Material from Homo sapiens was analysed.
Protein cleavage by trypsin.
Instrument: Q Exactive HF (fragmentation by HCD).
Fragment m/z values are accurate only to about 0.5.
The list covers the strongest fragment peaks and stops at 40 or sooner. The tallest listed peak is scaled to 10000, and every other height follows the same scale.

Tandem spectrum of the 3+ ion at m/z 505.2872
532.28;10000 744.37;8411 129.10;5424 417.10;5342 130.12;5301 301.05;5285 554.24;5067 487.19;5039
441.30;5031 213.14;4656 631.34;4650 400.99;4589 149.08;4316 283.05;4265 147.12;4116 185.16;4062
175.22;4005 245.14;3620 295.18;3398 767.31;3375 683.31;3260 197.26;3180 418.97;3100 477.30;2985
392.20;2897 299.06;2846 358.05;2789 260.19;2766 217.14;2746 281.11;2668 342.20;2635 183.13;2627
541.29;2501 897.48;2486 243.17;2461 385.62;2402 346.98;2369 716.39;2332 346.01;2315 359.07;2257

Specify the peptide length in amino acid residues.
Length: 12 residues.

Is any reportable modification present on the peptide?
No, none.

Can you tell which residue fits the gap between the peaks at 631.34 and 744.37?
Subtraction gives 113.03, which matches the residue mass of leucine or isoleucine (L/I) (113.08).

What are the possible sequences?
RLFDVLHEPFLK (high, 99%)

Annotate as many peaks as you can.
| m/z | ion |
|---|---|
| 129.10 | a1 or y1-H2O |
| 147.12 | y1 |
| 243.17 | y2-NH3 |
| 260.19 | y2 |
| 385.62 | y6²⁺ |
| 418.97 | b10³⁺ |
| 441.30 | b7²⁺ |
| 532.28 | b4 |
| 554.24 | b9²⁺ |
| 631.34 | b5 |
| 744.37 | b6 |

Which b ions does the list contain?
b4, b5, b6, b7, b9 and b10.

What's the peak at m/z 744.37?
m/z 744.37 is identified as b6, representing the first 6 residues (RLFDVL), charge 1+.